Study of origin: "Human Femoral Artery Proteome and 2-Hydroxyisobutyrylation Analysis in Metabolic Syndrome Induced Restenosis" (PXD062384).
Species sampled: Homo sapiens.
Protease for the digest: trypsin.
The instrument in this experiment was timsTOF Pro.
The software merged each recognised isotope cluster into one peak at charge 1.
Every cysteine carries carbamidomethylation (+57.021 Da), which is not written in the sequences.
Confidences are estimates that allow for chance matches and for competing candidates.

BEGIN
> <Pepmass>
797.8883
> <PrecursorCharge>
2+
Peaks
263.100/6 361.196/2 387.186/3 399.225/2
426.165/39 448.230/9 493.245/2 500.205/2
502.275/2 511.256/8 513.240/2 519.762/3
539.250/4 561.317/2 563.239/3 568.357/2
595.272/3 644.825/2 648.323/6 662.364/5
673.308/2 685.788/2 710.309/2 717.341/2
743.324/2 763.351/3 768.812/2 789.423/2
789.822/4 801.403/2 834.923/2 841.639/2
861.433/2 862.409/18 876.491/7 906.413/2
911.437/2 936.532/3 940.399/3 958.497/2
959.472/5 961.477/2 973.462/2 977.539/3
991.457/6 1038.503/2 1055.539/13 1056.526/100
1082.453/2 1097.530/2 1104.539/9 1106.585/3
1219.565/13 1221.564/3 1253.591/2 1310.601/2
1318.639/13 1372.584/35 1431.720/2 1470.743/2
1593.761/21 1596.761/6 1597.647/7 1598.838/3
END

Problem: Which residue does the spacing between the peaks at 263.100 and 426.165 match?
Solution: The separation is 163.065, consistent with tyrosine (Y) at residue mass 163.063.

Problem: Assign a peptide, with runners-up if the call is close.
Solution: FDYIPPVN(deam)ADDLSK
Reliability: 0.98
Could also be: nothing close

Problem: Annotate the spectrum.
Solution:
- 263.100: b2
- 426.165: b3
- 511.256: a4
- 519.762: y10-H2O++
- 539.250: b4
- 595.272: PPVN(deam)AD internal
- 648.323: y6
- 763.351: y7
- 862.409: y8
- 959.472: y9
- 1038.503: y10-H2O
- 1056.526: y10

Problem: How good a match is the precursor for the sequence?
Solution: The calculated m/z is 797.8854, so the error is +3.6 ppm.

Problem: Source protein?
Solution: Thrombospondin-2 (THBS2, P35442), residues 60 to 73.

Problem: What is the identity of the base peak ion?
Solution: What appears at m/z 1056.526 is y10, namely the last 10 residues (PPVNADDLSK), charge 1+.